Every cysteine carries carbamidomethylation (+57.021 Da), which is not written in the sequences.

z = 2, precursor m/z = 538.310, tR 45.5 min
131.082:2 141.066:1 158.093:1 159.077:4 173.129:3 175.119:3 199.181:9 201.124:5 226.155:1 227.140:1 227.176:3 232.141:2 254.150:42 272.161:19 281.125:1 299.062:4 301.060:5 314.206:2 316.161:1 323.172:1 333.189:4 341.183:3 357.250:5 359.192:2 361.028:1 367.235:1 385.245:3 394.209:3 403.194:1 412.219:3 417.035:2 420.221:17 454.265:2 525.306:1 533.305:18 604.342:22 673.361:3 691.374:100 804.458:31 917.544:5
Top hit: ASLISALSTGR (secure)
Calculated mass: 1074.6033 Da
Bonds covered: 9 of 10
Protein match: Large ribosomal subunit protein bL35m (MRPL35, Q9NZE8)
Protein positions: 35-45
Species: Homo sapiens
Stretches of unproven order: A1-S2
Peak assignments:
131.082 2 a2
141.066 1 b2-H2O
158.093 1 y1-NH3
159.077 4 b2
173.129 3 int SL-CO
175.119 3 y1
199.181 9 int LI-CO
201.124 5 int SL
226.155 1 ?
227.140 1 ?
227.176 3 int LI
232.141 2 y2
254.150 42 b3-H2O
272.161 19 b3
281.125 1 ?
299.062 4 ?
301.060 5 ?
314.206 2 int SLI
316.161 1 y3-NH3
323.172 1 ?
333.189 4 y3
341.183 3 ?
357.250 5 a4
359.192 2 int SALS
361.028 1 ?
367.235 1 b4-H2O
385.245 3 b4
394.209 3 ?
403.194 1 y4-NH3
412.219 3 ?
417.035 2 ?
420.221 17 y4
454.265 2 b5-H2O
525.306 1 b6-H2O
533.305 18 y5
604.342 22 y6
673.361 3 y7-H2O
691.374 100 y7
804.458 31 y8
917.544 5 y9

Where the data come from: Sample species: Homo sapiens. Acquired with HCD fragmentation.